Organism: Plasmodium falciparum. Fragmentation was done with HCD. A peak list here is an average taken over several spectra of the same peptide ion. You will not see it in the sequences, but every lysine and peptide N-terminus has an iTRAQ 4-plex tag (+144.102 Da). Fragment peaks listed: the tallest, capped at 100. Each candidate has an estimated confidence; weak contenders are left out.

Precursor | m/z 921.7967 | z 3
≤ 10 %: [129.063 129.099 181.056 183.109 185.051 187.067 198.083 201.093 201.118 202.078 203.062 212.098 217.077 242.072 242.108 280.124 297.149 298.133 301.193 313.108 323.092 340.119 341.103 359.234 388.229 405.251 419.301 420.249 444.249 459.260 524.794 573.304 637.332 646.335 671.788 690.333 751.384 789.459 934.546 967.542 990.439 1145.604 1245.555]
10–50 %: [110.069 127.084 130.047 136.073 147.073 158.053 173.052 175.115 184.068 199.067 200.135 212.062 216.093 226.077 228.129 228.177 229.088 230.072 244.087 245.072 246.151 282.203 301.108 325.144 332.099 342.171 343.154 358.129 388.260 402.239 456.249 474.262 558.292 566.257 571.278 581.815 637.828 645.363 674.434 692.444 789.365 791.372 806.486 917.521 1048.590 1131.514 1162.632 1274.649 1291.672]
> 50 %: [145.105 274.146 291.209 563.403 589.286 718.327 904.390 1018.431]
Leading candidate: ELSDEADNLNNIENNQNEKK (0.99)
Modified residues: only the fixed ones
Calculated monoisotopic mass: 2762.3684 Da
Explained intensity: 73%
Bonds covered: 17 of 19
Order not fixed by the main ion series: L2-S3, N11-I12
What each peak is: 145.11 (intact tag), 183.11 (internal LS-H2O), 185.05 (internal SD-H2O), 187.07 (internal AD), 200.14 (internal NL-CO), 201.09 (internal NN-CO), 201.12 (internal LS), 202.08 (internal DN-CO), 203.06 (internal SD), 216.09 (internal EN-CO), 217.08 (internal DE-CO), 226.08 (internal EN-H2O), 228.13 (internal NL), 229.09 (internal NN), 230.07 (internal DN), 244.09 (internal EN), 245.07 (internal DE), 246.15 (a1), 274.15 (b1), 282.20 (y2++), 291.21 (y1), 301.11 (internal ADN), 332.10 (internal SDE), 340.12 (internal ENN-H2O), 342.17 (internal NLN), 343.15 (internal DNL), 358.13 (internal ENN), 359.23 (a2), 402.24 (internal EK), 456.25 (b3-H2O), 459.26 (y5-NH3++), 474.26 (b3), 524.79 (y6++), 563.40 (y2), 571.28 (b4-H2O), 573.30 (y7-NH3++), 581.82 (y7++), 589.29 (b4), 637.33 (y8-H2O++), 637.83 (y8-NH3++), 646.34 (y8++), 674.43 (y3-H2O), 690.33 (a5), 692.44 (y3), 718.33 (b5), 751.38 (y10-NH3++), 789.37 (b6), 789.46 (y4-NH3), 806.49 (y4), 904.39 (b7), 917.52 (y5-NH3), 934.55 (y5), 990.44 (a8), 1018.43 (b8), 1048.59 (y6), 1131.51 (b9), 1145.60 (y7-NH3), 1162.63 (y7), 1245.56 (b10), 1274.65 (y8-NH3), 1291.67 (y8)